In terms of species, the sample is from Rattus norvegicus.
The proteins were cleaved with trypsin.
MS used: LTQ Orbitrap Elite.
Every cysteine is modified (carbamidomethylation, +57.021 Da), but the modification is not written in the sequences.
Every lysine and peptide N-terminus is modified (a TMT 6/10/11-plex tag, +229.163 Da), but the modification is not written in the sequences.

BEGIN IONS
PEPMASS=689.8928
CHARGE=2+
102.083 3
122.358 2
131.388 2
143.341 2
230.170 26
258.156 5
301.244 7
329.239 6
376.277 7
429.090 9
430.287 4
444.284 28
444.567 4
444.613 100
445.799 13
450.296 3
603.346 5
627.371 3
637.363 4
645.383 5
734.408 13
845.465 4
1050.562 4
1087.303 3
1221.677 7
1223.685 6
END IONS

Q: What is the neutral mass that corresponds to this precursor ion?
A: Evaluating 2 × (m/z − 1.00728) gives 1377.771 Da.

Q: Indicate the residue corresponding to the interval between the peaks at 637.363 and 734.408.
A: The distance between the peaks is 97.045, which fits the residue mass of proline (P), 97.053.

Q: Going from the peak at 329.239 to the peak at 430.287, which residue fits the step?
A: Gap: 101.048 | Match: threonine (T) | Residue mass: 101.048

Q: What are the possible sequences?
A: VTSQPCTK, 99%

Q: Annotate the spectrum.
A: y1+ 376.28 | y3+ 637.36 | y4+ 734.41 | b1+ 329.24 | b2+ 430.29 | b4+ 645.38 | b4-H2O+ 627.37 | a1+ 301.24 | cleaved tag 230.17

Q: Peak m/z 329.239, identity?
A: At m/z 329.239: b1+, corresponding to the first residue (V), charge 1+.

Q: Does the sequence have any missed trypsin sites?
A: Count: 0.